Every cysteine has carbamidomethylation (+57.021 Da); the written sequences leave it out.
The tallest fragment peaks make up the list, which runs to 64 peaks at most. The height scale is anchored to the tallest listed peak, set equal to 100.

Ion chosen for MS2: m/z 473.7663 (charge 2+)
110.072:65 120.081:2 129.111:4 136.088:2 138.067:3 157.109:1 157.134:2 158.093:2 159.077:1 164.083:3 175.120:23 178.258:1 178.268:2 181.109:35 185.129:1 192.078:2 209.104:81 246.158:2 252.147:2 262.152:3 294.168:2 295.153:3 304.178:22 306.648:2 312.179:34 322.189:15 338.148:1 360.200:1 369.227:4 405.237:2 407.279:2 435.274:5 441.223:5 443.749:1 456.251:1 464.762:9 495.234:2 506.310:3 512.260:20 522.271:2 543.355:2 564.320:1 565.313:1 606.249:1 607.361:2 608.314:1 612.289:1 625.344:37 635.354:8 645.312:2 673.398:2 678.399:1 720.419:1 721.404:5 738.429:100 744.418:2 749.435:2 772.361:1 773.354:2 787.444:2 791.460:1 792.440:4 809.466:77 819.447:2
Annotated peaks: 175.120 (y1 +R), 312.179 (y2 +H), 441.223 (y3 +E), 512.260 (y4 +A), 625.344 (y5 +L), 738.429 (y6 +L), 809.466 (y7 +A), 405.237 (y7 2+), 209.104 (b2 +HA), 322.189 (b3 +L), 435.274 (b4 +L), 506.310 (b5 +A), 635.354 (b6 +E), 157.109 (y1-H2O), 158.093 (y1-NH3), 294.168 (y2-H2O), 295.153 (y2-NH3), 495.234 (y4-NH3), 608.314 (y5-NH3), 720.419 (y6-H2O), 721.404 (y6-NH3), 791.460 (y7-H2O), 792.440 (y7-NH3), 304.178 (b3-H2O), 181.109 (a2), 407.279 (a4), 607.361 (a6), 464.762 (p-H2O 2+), 157.134 (int(AL-CO)), 185.129 (int(AL)), 338.148 (int(AEH)), 110.072 (Imm-H)
Suggested sequence: HALLAEHR - 99%
Precursor error: +3.8 ppm
Matched intensity: 91%
Cleavages seen: 7 of 7
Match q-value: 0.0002
Precursor neutral mass: 945.518 Da
Residues whose order the peaks leave open: none

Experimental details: Biological source: Rhizobium etli CFN 42. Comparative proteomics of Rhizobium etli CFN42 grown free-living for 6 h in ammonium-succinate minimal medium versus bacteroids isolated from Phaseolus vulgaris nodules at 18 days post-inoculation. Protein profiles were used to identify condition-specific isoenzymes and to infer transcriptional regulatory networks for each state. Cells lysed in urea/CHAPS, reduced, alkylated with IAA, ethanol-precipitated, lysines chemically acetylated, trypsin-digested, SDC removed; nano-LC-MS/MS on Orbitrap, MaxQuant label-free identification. Sample conditions: strain: CFN42; material: bacteroids from root nodules; setting: symbiosis with Phaseolus vulgaris; time: 18 days post-inoculation. The protease used was trypsin. Data were collected with HCD fragmentation on LTQ.